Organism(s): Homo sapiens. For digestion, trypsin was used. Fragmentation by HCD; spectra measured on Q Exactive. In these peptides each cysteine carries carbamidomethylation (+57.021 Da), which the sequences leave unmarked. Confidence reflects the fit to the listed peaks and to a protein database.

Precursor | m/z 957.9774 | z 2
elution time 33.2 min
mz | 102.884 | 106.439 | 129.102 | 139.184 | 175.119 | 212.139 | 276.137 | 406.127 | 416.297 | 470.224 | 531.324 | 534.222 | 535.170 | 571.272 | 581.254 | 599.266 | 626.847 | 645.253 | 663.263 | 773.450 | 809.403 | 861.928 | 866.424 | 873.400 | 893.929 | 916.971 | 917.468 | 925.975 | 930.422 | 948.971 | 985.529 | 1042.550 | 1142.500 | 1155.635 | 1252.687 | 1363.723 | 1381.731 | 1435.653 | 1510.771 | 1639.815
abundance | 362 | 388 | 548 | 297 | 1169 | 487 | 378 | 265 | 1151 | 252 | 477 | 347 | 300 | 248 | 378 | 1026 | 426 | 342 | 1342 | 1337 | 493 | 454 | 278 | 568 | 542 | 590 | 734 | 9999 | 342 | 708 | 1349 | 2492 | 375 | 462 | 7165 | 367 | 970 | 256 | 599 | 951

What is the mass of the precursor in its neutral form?
Take the m/z, subtract 1.00728, multiply what remains by 2, and you get 1913.940 Da.

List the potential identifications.
KM(ox)EEEPLGPDLEDLKR
Chance of being right: 99%

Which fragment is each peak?
175.12: y1; 212.14: b2-CH4SO; 276.14: b2; 406.13: internal M(ox)EE; 416.30: y3; 470.22: b4-CH4SO; 531.32: y4; 534.22: b4; 535.17: internal M(ox)EEE; 599.27: b5-CH4SO; 626.85: y11^2; 645.25: b5-H2O; 663.26: b5; 773.45: y6; 809.40: b7-CH4SO; 861.93: y15-CH4SO^2; 866.42: b8-CH4SO; 873.40: b7; 893.93: y15^2; 925.98: prec-CH4SO^2; 930.42: b8; 948.97: prec-H2O^2; 985.53: y8; 1042.55: y9; 1142.50: b10; 1155.64: y10; 1252.69: y11; 1363.72: y12-H2O; 1381.73: y12; 1435.65: b13-CH4SO; 1510.77: y13; 1639.82: y14

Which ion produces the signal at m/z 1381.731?
m/z 1381.731 is labelled y12, which refers to the last 12 residues (EPLGPDLEDLKR), charge 1+.